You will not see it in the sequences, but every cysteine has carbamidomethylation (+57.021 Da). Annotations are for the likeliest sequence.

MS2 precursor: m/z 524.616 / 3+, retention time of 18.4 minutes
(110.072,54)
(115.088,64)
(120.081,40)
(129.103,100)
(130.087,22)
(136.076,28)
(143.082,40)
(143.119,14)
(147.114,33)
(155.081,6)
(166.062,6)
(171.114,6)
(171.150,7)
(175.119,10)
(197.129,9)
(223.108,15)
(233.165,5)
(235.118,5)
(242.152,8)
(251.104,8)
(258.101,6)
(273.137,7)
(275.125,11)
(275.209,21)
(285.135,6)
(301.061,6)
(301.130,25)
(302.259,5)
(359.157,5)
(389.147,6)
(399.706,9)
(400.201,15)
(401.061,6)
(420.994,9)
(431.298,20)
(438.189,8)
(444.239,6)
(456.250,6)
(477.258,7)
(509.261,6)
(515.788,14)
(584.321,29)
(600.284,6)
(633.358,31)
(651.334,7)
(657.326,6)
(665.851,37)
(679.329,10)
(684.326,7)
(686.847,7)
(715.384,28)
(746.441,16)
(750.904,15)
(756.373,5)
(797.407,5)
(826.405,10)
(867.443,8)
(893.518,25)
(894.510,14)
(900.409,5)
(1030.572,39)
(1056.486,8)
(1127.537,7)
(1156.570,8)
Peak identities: 110.072 imm. H | 115.088 a2 | 120.081 imm. F | 129.103 y1-H2O | 130.087 y1-NH3 | 136.076 imm. Y | 143.082 b2 | 143.119 int AV-CO | 147.114 y1 | 171.114 int AV | 242.152 b3 | 273.137 int YH-CO | 275.125 int HH | 275.209 y2 | 285.135 int HF | 301.130 int YH | 359.157 int SDGV | 400.201 int VYH | 431.298 y4 | 438.189 int YHH | 444.239 y11+++ | 477.258 y12+++ | 515.788 y9++ | 584.321 y10++ | 633.358 y6 | 651.334 a6 | 665.851 y11++ | 679.329 b6 | 715.384 y12++ | 746.441 y7 | 750.904 y13++ | 826.405 b7 | 893.518 y8 | 1030.572 y9
Best candidate: AAVYHHFISDGVKK
Assignment confidence: 0.99
Modifications: none | Elemental formula: C73H110N20O19 | Explained intensity: 79% | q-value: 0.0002 | From protein: Complement C3 (C3, F7BTW7)

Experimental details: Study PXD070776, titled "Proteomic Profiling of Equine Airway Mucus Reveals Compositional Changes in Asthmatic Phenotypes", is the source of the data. Species sampled: Equus caballus. Experimental condition: material: airway mucus from bronchoalveolar lavage fluid; extract: Alcian Blue precipitated mucus pellet, FASP tryptic digest. Peptides were generated by digestion with trypsin. Data were collected with HCD fragmentation on Q Exactive HF.